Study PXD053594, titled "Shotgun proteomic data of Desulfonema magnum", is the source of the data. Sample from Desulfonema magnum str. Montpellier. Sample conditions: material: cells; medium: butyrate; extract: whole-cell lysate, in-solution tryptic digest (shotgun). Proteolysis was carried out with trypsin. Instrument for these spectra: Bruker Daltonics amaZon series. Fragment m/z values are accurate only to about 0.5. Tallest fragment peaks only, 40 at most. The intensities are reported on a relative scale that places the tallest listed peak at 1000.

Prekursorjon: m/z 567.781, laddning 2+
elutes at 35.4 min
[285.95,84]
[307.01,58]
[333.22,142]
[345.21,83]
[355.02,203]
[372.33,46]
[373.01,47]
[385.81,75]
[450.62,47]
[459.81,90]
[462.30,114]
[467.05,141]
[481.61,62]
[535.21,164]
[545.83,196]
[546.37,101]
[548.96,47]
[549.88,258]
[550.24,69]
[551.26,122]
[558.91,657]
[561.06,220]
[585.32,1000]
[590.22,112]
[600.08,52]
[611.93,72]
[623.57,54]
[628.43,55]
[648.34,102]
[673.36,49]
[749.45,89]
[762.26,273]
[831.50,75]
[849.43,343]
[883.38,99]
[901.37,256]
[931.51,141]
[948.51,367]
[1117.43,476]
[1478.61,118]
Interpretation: ADVSNSVEVSK
Posterior probability: 99%
Mods: none | Elemental formula: C46H79N13O20 | Neutral mass: 1133.547 Da | Order taken from the database: A1-D2, S6-V7, S10-K11
Peaks accounted for:
m/z 558.91: precursor-H2O++
m/z 948.51: y9
m/z 849.43: y8
m/z 762.26: y7
m/z 901.37: b9
m/z 355.02: b4-H2O
m/z 333.22: y3
m/z 931.51: y9-NH3
m/z 462.30: y4
m/z 648.34: y6
m/z 883.38: b9-H2O
m/z 285.95: b3
m/z 345.21: a4
m/z 831.50: y8-H2O
m/z 673.36: b7